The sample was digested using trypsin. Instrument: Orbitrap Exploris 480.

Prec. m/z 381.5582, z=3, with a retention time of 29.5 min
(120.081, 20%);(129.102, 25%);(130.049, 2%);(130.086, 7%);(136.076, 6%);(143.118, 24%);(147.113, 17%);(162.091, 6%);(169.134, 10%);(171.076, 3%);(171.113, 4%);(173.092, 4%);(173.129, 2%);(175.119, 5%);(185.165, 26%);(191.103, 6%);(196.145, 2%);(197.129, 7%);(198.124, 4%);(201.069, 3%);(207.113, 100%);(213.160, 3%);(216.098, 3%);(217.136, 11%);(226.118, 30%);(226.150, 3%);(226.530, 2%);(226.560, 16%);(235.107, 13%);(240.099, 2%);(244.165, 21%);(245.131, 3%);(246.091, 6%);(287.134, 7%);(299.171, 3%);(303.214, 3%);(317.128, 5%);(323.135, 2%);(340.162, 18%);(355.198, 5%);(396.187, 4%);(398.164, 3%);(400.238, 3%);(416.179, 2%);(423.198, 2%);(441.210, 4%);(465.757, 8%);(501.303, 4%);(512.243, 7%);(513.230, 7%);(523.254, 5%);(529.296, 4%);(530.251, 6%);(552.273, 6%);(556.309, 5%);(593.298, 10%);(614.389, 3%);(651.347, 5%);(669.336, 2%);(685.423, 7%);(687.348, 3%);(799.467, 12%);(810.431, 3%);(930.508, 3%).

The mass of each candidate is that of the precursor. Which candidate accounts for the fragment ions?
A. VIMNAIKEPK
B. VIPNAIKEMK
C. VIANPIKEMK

A

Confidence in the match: high, 99%
Fragment annotation: 185.17 a2, 129.10 y1-H2O, 244.17 y2, 147.11 y1, 799.47 y7, 465.76 y8^2, 130.09 y1-NH3, 685.42 y6, 317.13 int(MNA), 355.20 y3-H2O, 501.30 y4, 614.39 y5, 299.17 int(NAI), 400.24 y7^2, 213.16 b2, 930.51 y8